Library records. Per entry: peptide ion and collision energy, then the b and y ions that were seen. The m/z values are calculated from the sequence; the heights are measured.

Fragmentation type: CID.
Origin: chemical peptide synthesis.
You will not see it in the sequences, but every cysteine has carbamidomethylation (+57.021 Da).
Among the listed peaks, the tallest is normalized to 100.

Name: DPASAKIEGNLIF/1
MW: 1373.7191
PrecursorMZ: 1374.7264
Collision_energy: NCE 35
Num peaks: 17
442.1932 12 b5
506.2973 2 y4
563.3188 1 y5
570.2882 25 b6
683.3723 97 b7
692.3614 6 y6
805.4454 10 y7
812.4149 73 b8
869.4363 46 b9
933.5404 28 y8
983.4792 40 b10
1004.5775 14 y9
1091.6095 25 y10
1096.5634 93 b11
1162.6466 19 y11
1209.6473 100 b12
1259.6995 95 y12

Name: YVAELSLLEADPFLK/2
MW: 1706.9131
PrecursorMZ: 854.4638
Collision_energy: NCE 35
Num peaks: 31
260.1969 2 y2
263.1390 2 b2
334.1761 2 b3
407.2653 3 y3
463.2187 6 b4
504.3181 80 y4
523.3000 1 y9 2+
566.8160 1 y10 2+
576.3028 11 b5
619.3450 61 y5
623.3581 1 y11 2+
663.3348 8 b6
690.3821 53 y6
723.3979 3 y13 2+
772.9321 1 y14 2+
776.4189 25 b7
819.4247 100 y7
889.5029 29 b8
932.5088 85 y8
1018.5455 27 b9
1045.5928 25 y9
1089.5826 38 b10
1132.6249 53 y10
1204.6096 48 b11
1245.7089 17 y11
1301.6624 1 b12
1374.7515 6 y12
1445.7886 14 y13
1448.7307 4 b13
1544.8571 2 y14
1561.8148 14 b14

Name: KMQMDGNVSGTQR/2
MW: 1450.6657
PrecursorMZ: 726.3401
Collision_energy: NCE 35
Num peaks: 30
260.1427 11 b2
303.1775 3 y2
324.1772 1 y6 2+
346.1487 1 b6 2+
381.1987 1 y7 2+
388.2013 4 b3
404.2252 3 y3
461.2467 16 y4
496.2204 1 b9 2+
519.2418 7 b4
548.2787 48 y5
575.2550 1 b11 2+
596.7724 3 y11 2+
634.2687 47 b5
639.2843 1 b12 2+
647.3471 17 y6
662.2927 19 y12 2+
691.2902 5 b6
761.3900 10 y7
805.3331 3 b7
818.4115 100 y8
904.4016 14 b8
933.4385 48 y9
991.4336 7 b9
1048.4551 2 b10
1064.4789 51 y10
1149.5027 3 b11
1192.5375 34 y11
1277.5613 5 b12
1323.5780 30 y12

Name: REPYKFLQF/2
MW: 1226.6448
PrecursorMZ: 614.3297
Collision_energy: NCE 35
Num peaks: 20
273.6372 1 b4 2+
286.1510 25 b2
294.1448 20 y2
383.2037 2 b3
407.2289 10 y3
411.2189 6 b6 2+
423.2314 1 y6 2+
467.7609 19 b7 2+
531.7902 49 b8 2+
536.2791 5 y8 2+
546.2671 41 b4
554.2973 6 y4
674.3621 64 b5
682.3923 10 y5
821.4304 39 b6
845.4556 1 y6
934.5145 100 b7
942.5084 19 y7
1062.5731 3 b8
1071.5509 3 y8

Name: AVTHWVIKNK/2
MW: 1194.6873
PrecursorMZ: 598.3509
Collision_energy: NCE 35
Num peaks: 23
171.1128 1 b2
261.1557 24 y2
272.1605 10 b3
298.1530 2 b5 2+
301.2052 2 y5 2+
347.6872 1 b6 2+
389.2507 26 y3
394.2449 3 y6 2+
404.2292 11 b7 2+
409.2194 20 b4
462.7743 27 y7 2+
468.2767 11 b8 2+
502.3347 36 y4
513.2982 100 y8 2+
525.2982 25 b9 2+
601.4032 6 y5
694.3671 53 b6
787.4825 64 y6
807.4512 71 b7
924.5414 19 y7
935.5461 33 b8
1025.5891 18 y8
1049.5891 36 b9

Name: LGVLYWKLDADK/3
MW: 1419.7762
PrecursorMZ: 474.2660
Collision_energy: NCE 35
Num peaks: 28
147.1128 1 y1
167.0921 1 y3 2+
171.1128 4 b2
262.1397 1 y2
270.1812 5 b3
281.1476 1 y5 2+
333.1768 3 y3
345.1951 1 y6 2+
383.2653 2 b4
430.7551 1 b7 2+
438.2347 5 y7 2+
448.2038 1 y4
487.2971 1 b8 2+
519.7664 21 y8 2+
544.8106 2 b9 2+
546.3286 2 b5
561.2878 3 y5
576.3084 39 y9 2+
625.8426 50 y10 2+
637.8426 1 b11 2+
654.3533 100 y11 2+
689.3828 1 y6
732.4079 1 b6
860.5029 1 b7
875.4622 1 y7
973.5870 1 b8
1038.5255 1 y8
1088.6139 1 b9

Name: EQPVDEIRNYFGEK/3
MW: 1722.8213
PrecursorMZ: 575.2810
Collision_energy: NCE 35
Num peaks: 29
167.0921 1 y3 2+
258.1085 2 b2
322.1579 1 y5 2+
333.1768 1 y3
355.1612 1 b3
379.1794 1 y6 2+
454.2296 1 b4
457.2299 4 y7 2+
480.2453 1 y4
484.2458 1 b8 2+
513.7720 4 y8 2+
541.2673 1 b9 2+
569.2566 1 b5
578.2933 1 y9 2+
622.7990 1 b10 2+
635.8068 29 y10 2+
643.3086 1 y5
685.3409 4 y11 2+
696.3331 1 b11 2+
698.2991 1 b6
724.8439 1 b12 2+
733.8674 100 y12 2+
757.3515 1 y6
789.3652 1 b13 2+
797.8966 1 y13 2+
811.3832 1 b7
913.4526 1 y7
1081.5272 1 b9
1155.5793 1 y9

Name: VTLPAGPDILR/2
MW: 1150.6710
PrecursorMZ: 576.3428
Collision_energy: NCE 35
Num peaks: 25
175.1190 1 y1
201.1234 2 b2
288.2030 1 y2
307.1870 1 y5 2+
314.2074 2 b3
335.6978 1 y6 2+
371.2163 1 y7 2+
401.2871 1 y3
411.2602 1 b4
419.7427 100 y8 2+
476.2847 66 y9 2+
482.2973 4 b5
516.3140 1 y4
526.8086 1 y10 2+
539.3188 4 b6
613.3668 7 y5
636.3715 1 b7
670.3882 12 y6
741.4254 5 y7
751.3985 1 b8
838.4781 91 y8
864.4825 1 b9
951.5622 5 y9
977.5666 1 b10
1052.6099 1 y10

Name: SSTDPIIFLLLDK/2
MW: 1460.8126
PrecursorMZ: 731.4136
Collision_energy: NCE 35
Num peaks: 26
262.1397 4 y2
276.1190 1 b3
375.2238 11 y3
391.1460 17 b4
431.2758 1 y7 2+
488.1987 15 b5
488.3079 15 y4
536.3442 28 y9 2+
593.8577 4 y10 2+
601.2828 17 b6
601.3920 17 y5
644.3816 12 y11 2+
687.8976 3 y12 2+
714.3668 21 b7
748.4603 29 y6
861.4352 21 b8
861.5444 21 y7
974.5193 13 b9
974.6285 13 y8
1071.6813 100 y9
1087.6034 10 b10
1186.7081 19 y10
1200.6875 6 b11
1287.7559 14 y11
1315.7144 3 b12
1374.7878 1 y12